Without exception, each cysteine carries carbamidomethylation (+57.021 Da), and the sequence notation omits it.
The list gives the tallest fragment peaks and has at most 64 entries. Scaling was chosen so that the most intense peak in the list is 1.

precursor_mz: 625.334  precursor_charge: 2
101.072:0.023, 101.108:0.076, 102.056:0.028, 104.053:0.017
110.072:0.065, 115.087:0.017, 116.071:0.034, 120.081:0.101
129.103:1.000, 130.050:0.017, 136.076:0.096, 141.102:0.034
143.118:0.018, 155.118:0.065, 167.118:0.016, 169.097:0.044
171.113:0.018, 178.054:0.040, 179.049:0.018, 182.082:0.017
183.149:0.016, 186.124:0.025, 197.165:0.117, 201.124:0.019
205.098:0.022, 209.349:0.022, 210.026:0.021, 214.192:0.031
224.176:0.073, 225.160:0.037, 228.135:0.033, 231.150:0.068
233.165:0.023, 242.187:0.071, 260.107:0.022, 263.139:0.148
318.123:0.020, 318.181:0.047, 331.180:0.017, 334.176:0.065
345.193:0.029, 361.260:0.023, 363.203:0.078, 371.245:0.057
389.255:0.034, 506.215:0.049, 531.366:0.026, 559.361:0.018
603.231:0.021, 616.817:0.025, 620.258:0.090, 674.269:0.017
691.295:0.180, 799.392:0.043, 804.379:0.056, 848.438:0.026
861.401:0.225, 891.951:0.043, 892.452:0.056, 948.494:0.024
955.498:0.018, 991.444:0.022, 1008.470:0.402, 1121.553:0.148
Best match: KLFGLANGNRC
Chance of being right: 90%
PTMs: only the fixed ones
Explained intensity: 44%
Bond coverage: 8 of 10
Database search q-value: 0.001
Peptide ends: one end was not made by the enzyme
Residues whose order the peaks leave open: G8-R10
Peak labels:
y_9 1008.47
y_8 861.40
y_6 691.30
y_10 1121.55
immonium F 120.08
y_5 620.26
a_1 101.11
b_2-H2O 224.18
b_2 242.19
b_3-H2O 371.25
y_7 804.38
y_4 506.22
LFG internal 318.18
b_2-NH3 225.16
b_3 389.26
a_2 214.19
a_5 531.37
precursor-NH3 2+ 616.82
a_3 361.26
y_9-NH3 991.44
FG internal 205.10
y_5-NH3 603.23
y_2-NH3 318.12
y_1 179.05
b_5 559.36
GL-CO internal 143.12
GL internal 171.11
y_6-NH3 674.27

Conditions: The sample material stems from Macrostomum lignano. Sample conditions: strain: DV1; material: tail tissue; extract: deglycosylated. The protein sample was treated with Lys-N for digestion. For these measurements the instrument was Q Exactive and fragmentation was done by HCD.